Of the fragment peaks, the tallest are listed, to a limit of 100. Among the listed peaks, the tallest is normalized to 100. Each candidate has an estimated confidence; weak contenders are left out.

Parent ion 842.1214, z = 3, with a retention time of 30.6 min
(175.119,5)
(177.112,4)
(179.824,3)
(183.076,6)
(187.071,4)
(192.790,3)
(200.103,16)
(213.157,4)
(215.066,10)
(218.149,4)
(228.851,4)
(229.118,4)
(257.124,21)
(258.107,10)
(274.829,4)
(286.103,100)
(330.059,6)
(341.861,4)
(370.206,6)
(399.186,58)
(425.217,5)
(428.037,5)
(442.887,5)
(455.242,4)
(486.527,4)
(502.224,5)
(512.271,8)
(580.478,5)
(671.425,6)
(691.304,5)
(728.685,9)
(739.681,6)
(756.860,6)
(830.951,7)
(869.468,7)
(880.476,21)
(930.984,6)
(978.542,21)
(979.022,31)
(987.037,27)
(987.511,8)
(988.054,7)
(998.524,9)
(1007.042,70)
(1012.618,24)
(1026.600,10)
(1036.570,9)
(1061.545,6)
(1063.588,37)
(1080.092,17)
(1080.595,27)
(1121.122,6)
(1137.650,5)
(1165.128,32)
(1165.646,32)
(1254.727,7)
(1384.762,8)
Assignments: {"y1 +R": 175.12, "y6": 671.43, "y10": 1026.60, "y13 +MNL": 1384.76, "y16++ +THH": 880.48, "y18++ +PV": 978.54, "y19++ +G": 1007.04, "y20++ +L": 1063.59, "b2 +[Formyl]-DA": 215.07, "b3 +A": 286.10, "b4 +L": 399.19, "b5 +L": 512.27, "y19-NH3++": 998.52, "a2": 187.07, "a3": 258.11, "internal QA": 200.10, "internal QGLA": 370.21}
Top hit: [Formyl]-DAALLGPVTHHMNLGQGLAIQALR [35%]
Precursor neutral mass: 2523.342 Da

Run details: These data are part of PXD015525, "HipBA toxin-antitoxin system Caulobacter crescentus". Organism of origin: Caulobacter vibrioides NA1000. The peptides result from digestion with trypsin. Fragment spectra were generated by HCD and measured on Q Exactive.